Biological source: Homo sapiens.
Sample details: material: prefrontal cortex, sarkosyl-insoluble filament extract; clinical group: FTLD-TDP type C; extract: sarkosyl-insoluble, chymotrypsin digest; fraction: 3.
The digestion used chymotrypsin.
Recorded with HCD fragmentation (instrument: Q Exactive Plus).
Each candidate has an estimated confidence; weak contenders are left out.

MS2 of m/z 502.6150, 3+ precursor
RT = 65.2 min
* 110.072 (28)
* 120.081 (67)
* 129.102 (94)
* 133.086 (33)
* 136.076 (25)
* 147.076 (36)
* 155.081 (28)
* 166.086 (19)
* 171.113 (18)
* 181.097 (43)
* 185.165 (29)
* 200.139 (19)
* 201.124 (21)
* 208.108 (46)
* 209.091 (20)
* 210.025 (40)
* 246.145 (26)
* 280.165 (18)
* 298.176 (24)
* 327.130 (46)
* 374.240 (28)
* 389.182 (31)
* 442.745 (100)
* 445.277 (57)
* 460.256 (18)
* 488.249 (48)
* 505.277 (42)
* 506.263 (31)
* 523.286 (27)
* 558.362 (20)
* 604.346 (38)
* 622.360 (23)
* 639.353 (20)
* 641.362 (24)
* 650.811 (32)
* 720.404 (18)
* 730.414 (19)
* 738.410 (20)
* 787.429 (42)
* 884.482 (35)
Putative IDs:
#1 QPPTVVPGGDLAKVQ	confident
Formula: C67H112N18O21 | Precursor error: -1.2 ppm | Bond coverage: 9 of 14 | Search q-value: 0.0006 | Precursor neutral mass: 1504.823 Da | Cleavage: one end was not made by the enzyme | Order not shown by the fragments: Q1-V5, G9-D10
Fragment annotation:
m/z 442.745: y9^2
m/z 445.277: y4
m/z 327.130: PGGD internal
m/z 208.108: b2-H2O
m/z 505.277: b5-H2O
m/z 787.429: y8
m/z 604.346: b6-H2O
m/z 147.076: y1
m/z 884.482: y9
m/z 506.263: b5-NH3
m/z 374.240: y3
m/z 155.081: PG internal
m/z 523.286: b5
m/z 246.145: y2
m/z 298.176: PTV internal
m/z 622.360: b6
m/z 201.124: TV internal
m/z 209.091: b2-NH3
m/z 558.362: y5
m/z 730.414: y7
m/z 200.139: AK internal
m/z 280.165: PTV-H2O internal